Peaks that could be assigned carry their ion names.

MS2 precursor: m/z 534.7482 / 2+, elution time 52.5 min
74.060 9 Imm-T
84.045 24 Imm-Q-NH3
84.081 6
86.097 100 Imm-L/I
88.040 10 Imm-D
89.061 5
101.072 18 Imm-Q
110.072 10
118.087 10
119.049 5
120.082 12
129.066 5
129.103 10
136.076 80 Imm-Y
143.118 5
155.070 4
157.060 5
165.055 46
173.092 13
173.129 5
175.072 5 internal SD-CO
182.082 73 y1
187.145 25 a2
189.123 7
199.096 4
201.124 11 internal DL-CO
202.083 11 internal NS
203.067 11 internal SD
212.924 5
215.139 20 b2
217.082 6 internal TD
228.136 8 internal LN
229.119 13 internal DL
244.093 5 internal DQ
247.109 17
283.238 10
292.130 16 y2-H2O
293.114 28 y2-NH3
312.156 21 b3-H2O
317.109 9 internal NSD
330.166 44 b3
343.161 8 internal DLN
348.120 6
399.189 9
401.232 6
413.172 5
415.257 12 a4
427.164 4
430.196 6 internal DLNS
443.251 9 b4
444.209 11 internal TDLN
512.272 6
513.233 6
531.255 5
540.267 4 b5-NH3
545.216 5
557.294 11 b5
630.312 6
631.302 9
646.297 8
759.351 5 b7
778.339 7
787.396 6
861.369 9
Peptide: ITDLNSDQY (confidence 99%)
Formula: C45H69N11O19
Monoisotopic mass: 1067.4771 Da
Precursor error: +4.4 ppm
Backbone bonds with an ion: 6 of 8
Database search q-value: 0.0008
Protein: Sphingomyelin synthase-related protein 1 (SAMD8, Q96LT4)
Position in protein: 123-131
Protein's organism: Homo sapiens
Neutral mass: 1067.482 Da

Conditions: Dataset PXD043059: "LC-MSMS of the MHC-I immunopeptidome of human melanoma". Source species: Homo sapiens. Recorded for this sample: extract: MHC class I immunoprecipitated peptides. There was no protease digestion in this experiment. The mass spectrometer used for acquisition was orbitrap.